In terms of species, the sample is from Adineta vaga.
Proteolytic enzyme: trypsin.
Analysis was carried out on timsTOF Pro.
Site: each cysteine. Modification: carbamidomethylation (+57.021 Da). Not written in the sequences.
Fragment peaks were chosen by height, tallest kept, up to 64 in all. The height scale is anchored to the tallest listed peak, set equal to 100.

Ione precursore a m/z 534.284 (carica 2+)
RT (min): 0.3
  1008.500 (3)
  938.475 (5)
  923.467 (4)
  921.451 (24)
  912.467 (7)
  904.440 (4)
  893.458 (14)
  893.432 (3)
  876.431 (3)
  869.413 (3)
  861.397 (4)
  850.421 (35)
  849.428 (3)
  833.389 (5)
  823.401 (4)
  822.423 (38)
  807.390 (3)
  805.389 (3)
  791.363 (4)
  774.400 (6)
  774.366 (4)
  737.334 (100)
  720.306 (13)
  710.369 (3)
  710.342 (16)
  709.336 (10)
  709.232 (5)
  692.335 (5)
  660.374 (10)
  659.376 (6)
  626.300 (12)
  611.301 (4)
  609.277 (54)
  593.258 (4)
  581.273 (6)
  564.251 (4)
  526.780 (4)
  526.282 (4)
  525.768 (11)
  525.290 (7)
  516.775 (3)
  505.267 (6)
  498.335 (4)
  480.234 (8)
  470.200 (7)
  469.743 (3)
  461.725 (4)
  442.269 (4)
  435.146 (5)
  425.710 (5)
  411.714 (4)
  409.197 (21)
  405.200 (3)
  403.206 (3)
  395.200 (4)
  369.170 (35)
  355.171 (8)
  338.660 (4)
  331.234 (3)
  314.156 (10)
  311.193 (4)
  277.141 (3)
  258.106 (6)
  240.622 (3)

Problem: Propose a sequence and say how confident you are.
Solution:
1. RHDAEQIAK (99%)

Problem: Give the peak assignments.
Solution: {"240.622": "b4^2+", "277.141": "b2-17", "331.234": "y3", "369.170": "b6^2+", "409.197": "b3", "425.710": "b7^2+", "442.269": "y4-17", "480.234": "b4", "525.768": "precursor-17^2+", "609.277": "b5", "659.376": "y6", "709.336": "a6", "720.306": "b6-17", "737.334": "b6", "774.400": "y7", "822.423": "a7", "833.389": "b7-17", "850.421": "b7", "893.458": "y8-18", "904.440": "b8-17", "921.451": "b8"}

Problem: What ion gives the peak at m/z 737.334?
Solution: m/z 737.334 represents b6, namely the first 6 residues (RHDAEQ), charge 1+.

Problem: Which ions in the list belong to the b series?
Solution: b3, b4, b5, b6, b7 and b8.